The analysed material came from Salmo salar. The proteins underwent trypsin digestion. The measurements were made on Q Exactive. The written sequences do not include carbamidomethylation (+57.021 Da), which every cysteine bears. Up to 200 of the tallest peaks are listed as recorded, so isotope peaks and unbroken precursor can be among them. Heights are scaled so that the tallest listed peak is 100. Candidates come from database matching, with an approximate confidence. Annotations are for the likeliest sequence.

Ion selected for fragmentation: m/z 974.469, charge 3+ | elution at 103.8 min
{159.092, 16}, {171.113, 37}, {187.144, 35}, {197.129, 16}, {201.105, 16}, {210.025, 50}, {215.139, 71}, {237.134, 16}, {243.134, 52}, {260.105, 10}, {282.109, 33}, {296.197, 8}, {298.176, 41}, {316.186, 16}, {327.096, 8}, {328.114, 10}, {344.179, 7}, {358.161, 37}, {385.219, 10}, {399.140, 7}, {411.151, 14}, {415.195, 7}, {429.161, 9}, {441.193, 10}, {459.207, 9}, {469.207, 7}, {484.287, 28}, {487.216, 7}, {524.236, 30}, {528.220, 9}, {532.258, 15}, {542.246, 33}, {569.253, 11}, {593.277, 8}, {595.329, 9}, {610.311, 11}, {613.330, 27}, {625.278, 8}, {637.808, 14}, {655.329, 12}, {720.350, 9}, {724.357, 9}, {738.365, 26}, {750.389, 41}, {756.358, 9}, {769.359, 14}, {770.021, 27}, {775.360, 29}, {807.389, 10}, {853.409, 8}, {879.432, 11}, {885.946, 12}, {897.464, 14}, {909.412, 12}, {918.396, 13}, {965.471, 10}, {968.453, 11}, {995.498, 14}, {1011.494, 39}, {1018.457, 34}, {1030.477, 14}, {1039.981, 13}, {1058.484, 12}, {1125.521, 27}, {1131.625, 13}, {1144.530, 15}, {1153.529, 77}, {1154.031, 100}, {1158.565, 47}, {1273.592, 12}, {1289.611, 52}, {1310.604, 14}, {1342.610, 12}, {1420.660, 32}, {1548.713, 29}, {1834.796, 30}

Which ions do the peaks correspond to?
215.139 is a2, 243.134 is b2, 260.105 is GAM internal, 298.176 is TTI-H2O internal, 316.186 is TTI internal, 358.161 is b3, 385.219 is y3, 441.193 is b4-H2O, 459.207 is b4, 484.287 is y4, 528.220 is NFHE internal, 542.246 is b5-H2O, 613.330 is y5, 655.329 is b6-H2O, 750.389 is y6, 897.464 is y7, 968.453 is prec-H2O³⁺, 1011.494 is y8, 1158.565 is y9, 1289.611 is y10, 1310.604 is b24-H2O²⁺, 1420.660 is y11, 1548.713 is y13, 1834.796 is y16

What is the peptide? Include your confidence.
LEDTTITLTVGNDGAMMFNFHEVTHK
Confidence in the match: near certain

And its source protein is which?
Apolipoprotein B-100 isoform X1 (apobb.1, A0A1S3M8X5), residues 2756 to 2781 (shared; other genes: 1).